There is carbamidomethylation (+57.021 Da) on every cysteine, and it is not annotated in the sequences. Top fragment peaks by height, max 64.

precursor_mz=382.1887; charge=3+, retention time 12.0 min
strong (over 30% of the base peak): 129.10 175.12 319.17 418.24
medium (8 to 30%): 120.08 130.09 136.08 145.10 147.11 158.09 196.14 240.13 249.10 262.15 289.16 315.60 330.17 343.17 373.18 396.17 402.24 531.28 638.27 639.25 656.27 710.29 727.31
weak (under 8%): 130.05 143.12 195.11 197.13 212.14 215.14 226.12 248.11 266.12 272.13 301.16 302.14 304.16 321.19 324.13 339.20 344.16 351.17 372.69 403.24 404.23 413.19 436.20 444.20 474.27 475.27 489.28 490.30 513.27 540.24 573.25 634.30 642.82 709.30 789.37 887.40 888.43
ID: QHFENAVGSR
Est. probability: 0.99
Modifications: none; Molecular formula: C48H73N17O16; Bonds covered: 7 of 9; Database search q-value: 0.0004
Peak identities:
120.08,F immonium
158.09,y1-NH3
175.12,y1
248.11,b2-H2O
249.10,b2-NH3
262.15,y2
266.12,b2
301.16,y3-H2O
302.14,y3-NH3
319.17,y3
396.17,b3-NH3
413.19,b3
418.24,y4
489.28,y5
638.27,b5-H2O
639.25,b5-NH3
656.27,b5
709.30,b6-H2O
710.29,b6-NH3
727.31,b6

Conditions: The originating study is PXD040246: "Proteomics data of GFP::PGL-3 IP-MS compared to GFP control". Organism of origin: Caenorhabditis elegans. Recorded for this sample: material: embryos; treatment: heat stress (26 °C); extract: GFP-Trap immunoprecipitation. Protein digestion was performed with trypsin. These are HCD spectra acquired on Orbitrap Exploris 480.